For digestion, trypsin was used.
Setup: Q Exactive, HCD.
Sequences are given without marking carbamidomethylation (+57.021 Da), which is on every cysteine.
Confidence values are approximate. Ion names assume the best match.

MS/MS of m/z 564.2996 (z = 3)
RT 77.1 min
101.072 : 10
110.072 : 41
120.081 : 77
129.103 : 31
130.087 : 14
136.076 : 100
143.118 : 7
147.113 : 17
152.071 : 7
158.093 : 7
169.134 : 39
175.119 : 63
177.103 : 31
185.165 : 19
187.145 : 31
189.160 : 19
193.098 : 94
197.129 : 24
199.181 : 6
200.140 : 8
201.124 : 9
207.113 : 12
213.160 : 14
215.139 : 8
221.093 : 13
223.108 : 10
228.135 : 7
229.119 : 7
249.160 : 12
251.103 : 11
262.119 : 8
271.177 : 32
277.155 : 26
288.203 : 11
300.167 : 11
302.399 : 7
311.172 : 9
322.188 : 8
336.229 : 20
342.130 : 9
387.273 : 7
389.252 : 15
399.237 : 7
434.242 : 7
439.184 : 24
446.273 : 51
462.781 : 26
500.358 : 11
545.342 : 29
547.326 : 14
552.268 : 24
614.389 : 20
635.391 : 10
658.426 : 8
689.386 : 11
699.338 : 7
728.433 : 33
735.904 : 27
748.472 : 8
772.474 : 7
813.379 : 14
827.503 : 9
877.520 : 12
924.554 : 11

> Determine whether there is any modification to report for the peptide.
Yes, as follows: a diglycine remnant of ubiquitin on K13.

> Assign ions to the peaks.
ion	m/z
y1 +K	147.11
y2 +K[GG]	389.25
y3 +G	446.27
y4 +V	545.34
y5 +L	658.43
y6 +N	772.47
y12^2	735.90
b2 +GY	221.09
y1-18	129.10
y1-17	130.09
a2	193.10
internal-PED	342.13
internal-VGK[GG]	399.24
internal-PPED	439.18
internal-PPEDI	552.27
internal-PPEDIF	699.34
Imm-F	120.08
Imm-Y	136.08

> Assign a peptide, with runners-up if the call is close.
{"GYPPEDIFNLVGK[GG]K": 0.99}

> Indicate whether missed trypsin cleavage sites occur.
The peptide contains none.

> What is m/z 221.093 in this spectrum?
Peak m/z 221.093 -> b2: the first 2 residues (GY), charge 1+.